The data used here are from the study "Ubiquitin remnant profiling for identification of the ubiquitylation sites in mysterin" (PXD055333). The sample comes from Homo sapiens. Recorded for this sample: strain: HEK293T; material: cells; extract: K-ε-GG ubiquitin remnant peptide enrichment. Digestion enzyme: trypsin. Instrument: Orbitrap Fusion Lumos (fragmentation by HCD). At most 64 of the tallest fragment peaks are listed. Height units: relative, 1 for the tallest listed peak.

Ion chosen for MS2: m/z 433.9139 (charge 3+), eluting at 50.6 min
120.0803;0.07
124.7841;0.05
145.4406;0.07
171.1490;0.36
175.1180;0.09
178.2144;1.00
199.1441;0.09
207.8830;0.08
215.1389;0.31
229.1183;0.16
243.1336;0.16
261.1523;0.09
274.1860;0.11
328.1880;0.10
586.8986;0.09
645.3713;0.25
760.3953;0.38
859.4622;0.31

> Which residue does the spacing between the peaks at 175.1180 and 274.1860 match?
The two peaks differ by 99.0680; this matches valine (V), residue mass 99.0684.

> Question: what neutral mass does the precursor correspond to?
Mass (neutral) 1298.720 Da, computed as (m/z − 1.00728) × 3.

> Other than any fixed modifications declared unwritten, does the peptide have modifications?
Yes. Mods: a diglycine remnant of ubiquitin on K8.

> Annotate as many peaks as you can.
- y_1, 175.1180
- y_2, 274.1860
- y_4, 645.3713
- y_5, 760.3953
- y_6, 859.4622
- b_2, 199.1441
- b_3, 328.1880
- a_2, 171.1490
- internal-EI-CO, 215.1389
- internal-VE, 229.1183
- internal-EI, 243.1336

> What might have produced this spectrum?
1. VVEIVDEK(+114.04)VR [confident]